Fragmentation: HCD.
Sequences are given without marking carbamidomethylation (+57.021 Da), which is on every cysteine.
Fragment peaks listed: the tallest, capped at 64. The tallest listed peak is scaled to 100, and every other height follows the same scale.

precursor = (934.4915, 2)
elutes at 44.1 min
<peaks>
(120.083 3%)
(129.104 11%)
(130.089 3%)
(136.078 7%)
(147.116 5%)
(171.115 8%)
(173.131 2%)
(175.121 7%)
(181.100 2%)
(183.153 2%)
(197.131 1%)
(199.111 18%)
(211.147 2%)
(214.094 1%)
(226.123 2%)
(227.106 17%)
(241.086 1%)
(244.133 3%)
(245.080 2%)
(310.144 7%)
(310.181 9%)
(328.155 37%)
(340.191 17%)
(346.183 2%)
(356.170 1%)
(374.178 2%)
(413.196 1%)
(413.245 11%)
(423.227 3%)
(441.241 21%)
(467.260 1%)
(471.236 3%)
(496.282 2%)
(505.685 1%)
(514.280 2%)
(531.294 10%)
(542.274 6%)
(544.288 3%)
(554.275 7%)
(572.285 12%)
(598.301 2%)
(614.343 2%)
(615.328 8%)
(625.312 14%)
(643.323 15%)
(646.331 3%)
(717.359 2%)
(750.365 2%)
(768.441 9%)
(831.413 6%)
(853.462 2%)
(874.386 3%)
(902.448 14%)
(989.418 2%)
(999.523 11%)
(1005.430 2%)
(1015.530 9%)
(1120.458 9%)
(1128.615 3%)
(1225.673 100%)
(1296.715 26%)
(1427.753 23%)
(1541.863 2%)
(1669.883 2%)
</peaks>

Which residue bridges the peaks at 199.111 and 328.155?
The step is 129.044; glutamate (E) has residue mass 129.043 and matches it.

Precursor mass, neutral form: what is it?
It is 1866.968 Da, since (m/z − 1.00728) × 2 gives that value.

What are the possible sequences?
TPEIMAPILANADVQER
ID confidence: 99%

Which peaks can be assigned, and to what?
a2 at 171.115; y1 at 175.121; b2-H2O at 181.100; internal-PI-CO at 183.153; b2 at 199.111; internal-PI at 211.147; internal-PE at 227.106; b3-H2O at 310.144; b3 at 328.155; internal-PEI at 340.191; internal-EIM-H2O at 356.170; internal-EIM at 374.178; a4 at 413.245; b4-H2O at 423.227; b4 at 441.241; internal-PEIM at 471.236; y4 at 531.294; internal-PEIMA at 542.274; a5 at 544.288; b5-H2O at 554.275; b5 at 572.285; a6 at 615.328; b6-H2O at 625.312; b6 at 643.323; y5 at 646.331; y6 at 717.359; y7 at 831.413; b8 at 853.462; y8 at 902.448; y9 at 1015.530; y10 at 1128.615; y11 at 1225.673; y12 at 1296.715; y13 at 1427.753; y15 at 1669.883

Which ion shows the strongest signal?
m/z 1225.673 represents y11, namely the last 11 residues (PILANADVQER), charge 1+.

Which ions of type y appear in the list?
y1, y4, y5, y6, y7, y8, y9, y10, y11, y12, y13 and y15.

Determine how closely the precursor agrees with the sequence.
A theoretical m/z of 934.4828 puts the error at +9.4 ppm.